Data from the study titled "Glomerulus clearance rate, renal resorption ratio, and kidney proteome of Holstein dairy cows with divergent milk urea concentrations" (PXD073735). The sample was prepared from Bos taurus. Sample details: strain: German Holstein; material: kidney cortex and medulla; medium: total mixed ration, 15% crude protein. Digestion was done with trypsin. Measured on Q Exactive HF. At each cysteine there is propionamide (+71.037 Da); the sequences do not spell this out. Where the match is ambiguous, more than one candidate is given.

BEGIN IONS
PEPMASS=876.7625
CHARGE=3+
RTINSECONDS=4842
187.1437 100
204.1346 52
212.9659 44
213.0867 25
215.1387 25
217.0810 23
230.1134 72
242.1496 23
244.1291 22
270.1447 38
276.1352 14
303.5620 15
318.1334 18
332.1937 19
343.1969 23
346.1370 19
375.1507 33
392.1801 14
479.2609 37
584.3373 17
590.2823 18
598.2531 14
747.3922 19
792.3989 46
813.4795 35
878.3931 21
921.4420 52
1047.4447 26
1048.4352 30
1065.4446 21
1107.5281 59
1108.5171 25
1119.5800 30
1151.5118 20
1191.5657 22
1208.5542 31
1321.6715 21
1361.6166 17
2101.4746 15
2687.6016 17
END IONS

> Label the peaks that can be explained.
mz,ion
187.14,internal LT-28
204.13,y2
213.09,b2-17
215.14,internal LT
230.11,b2
242.15,internal QL
276.14,internal QF
332.19,y3
343.20,b3
392.18,internal YID
479.26,y4
584.34,b6
590.28,y5-17
747.39,b7
792.40,y7
921.44,y8
1107.53,y9
1208.55,y10
1321.67,y11

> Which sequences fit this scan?
TQLGAIYIDASCLTWEGQQFQGK
ID confidence: almost certain, 99%
Could also be: none in contention

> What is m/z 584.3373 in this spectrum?
m/z 584.3373 is identified as b6, representing the first 6 residues (TQLGAI), charge 1+.

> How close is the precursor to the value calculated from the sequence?
A theoretical m/z of 876.7636 puts the error at -1.3 ppm.